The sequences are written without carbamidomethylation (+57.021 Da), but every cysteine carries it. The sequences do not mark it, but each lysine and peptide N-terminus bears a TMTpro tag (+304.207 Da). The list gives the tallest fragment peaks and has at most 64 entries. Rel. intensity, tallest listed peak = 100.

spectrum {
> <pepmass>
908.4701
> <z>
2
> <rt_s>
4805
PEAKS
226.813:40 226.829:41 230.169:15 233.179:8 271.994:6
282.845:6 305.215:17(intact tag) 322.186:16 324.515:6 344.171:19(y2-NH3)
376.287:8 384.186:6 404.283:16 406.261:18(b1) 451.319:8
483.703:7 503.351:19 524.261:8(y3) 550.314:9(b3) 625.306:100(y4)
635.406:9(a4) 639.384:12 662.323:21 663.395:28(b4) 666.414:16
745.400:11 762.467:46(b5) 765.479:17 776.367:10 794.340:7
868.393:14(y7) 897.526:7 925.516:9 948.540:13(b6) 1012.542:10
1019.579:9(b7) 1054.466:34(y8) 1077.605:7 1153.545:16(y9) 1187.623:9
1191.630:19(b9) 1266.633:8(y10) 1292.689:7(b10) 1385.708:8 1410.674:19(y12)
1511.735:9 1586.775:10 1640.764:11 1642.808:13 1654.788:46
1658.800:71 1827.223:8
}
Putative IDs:
1) TGSLVWAGDTYWR | 99%
Mods: only the fixed ones
Theoretical neutral mass: 1814.9276 Da
Precursor error: -1.1 ppm
Intensity explained: 43%
Cleavages seen: 8 of 12
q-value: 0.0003

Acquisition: Proteolytic enzyme: trypsin. The mass spectrometer used for acquisition was Orbitrap Fusion Lumos.